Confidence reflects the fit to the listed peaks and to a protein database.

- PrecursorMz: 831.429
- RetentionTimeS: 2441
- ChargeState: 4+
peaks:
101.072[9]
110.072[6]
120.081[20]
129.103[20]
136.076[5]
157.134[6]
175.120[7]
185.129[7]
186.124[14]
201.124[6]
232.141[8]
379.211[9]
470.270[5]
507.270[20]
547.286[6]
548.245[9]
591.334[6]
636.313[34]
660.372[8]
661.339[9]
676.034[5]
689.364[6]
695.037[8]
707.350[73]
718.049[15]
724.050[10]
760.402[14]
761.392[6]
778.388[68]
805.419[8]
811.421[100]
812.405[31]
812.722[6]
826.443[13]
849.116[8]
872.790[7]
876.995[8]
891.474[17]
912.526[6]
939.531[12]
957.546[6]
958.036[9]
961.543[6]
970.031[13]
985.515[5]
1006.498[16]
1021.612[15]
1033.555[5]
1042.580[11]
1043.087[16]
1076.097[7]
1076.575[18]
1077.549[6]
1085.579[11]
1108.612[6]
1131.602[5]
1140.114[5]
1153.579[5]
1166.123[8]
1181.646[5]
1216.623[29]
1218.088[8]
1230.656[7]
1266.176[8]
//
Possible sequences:
1. LGAERDAIILELAHLHADSGSFDLAAEQFGR, probability 99%
Chemical formula: C146H228N42O47; Intensity explained: 65%; Bonds covered: 17 of 30; Precursor neutral mass: 3321.687 Da; Order taken from the database: L1-I8, L10-E11, L12-H16, A17-D18
Matched peaks:
y1 +R: 175.12
y2 +G: 232.14
y3 +F: 379.21
y4 +Q: 507.27
y5 +E: 636.31
y6 +A: 707.35
y7 +A: 778.39
y8 +L: 891.47
y9 +D: 1006.50
y10 +F: 1153.58
b8: 826.44
b9 +I: 939.53
b9²⁺: 470.27
b11²⁺ +LE: 591.33
b16²⁺: 877.00
b18²⁺ +AD: 970.03
b19³⁺ +S: 676.03
b20³⁺ +G: 695.04
b21²⁺ +S: 1085.58
b21³⁺: 724.05
b23²⁺ +FD: 1216.62
b23³⁺: 811.42
b24³⁺ +L: 849.12
b25³⁺ +A: 872.79
b21-H2O²⁺: 1076.58
AI-CO internal: 157.13
AI internal: 185.13
imm. Q: 101.07
imm. H: 110.07
imm. F: 120.08

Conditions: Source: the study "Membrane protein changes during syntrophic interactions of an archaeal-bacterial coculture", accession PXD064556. Species in the dataset: Nitratidesulfovibrio vulgaris str. Hildenborough and Methanococcus maripaludis S2. Sample details: material: whole cells; medium: CCMA medium, anaerobic, 37 °C; time: stationary phase. Protease: trypsin. Fragmentation was carried out by HCD, with Orbitrap Exploris 480 as the instrument.